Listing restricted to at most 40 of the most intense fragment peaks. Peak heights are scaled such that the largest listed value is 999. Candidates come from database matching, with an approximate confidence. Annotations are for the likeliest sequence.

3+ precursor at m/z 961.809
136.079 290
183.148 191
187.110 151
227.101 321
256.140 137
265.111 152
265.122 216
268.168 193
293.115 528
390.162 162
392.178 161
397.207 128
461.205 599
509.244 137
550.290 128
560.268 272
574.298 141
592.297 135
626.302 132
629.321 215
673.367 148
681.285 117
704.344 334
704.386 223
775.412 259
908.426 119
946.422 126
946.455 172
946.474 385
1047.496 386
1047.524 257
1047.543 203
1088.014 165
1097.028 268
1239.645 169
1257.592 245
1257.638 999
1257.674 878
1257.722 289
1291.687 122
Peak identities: 704.344 [y6], 946.455 [y9 +GNA], 1047.496 [y10 +T], 1257.638 [y12 +PL], 629.321 [y12^2+], 1097.028 [y21^2+], 293.115 [b2 +YE], 392.178 [b3 +V], 1239.645 [y12-H2O], 1088.014 [y21-H2O^2+], 461.205 [b4-H2O], 560.268 [b5-H2O], 673.367 [b6-H2O], 265.122 [a2], 227.101 [int. PE], 390.162 [int. PEY], 681.285 [int. PEYFSG]
Putative peptide: YEVSVIPEYFSGPGTPLTGNAATEEVR, 0.90
Chemical formula: C129H195N31O44
Calculated monoisotopic mass: 2882.3974 Da
Cleavages seen: 7 of 26
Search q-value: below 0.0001
Source protein: Collagen alpha-1(XII) chain (COL12A1, Q99715)
Species: Homo sapiens
Residues whose order the peaks leave open: Y1-E2, S4-I6, P7-T15, P16-L17, G19-A21, A22-R27

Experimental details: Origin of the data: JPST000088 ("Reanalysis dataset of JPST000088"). The sample was sourced from Homo sapiens. Digested with trypsin. Data were collected on TripleTOF 5600.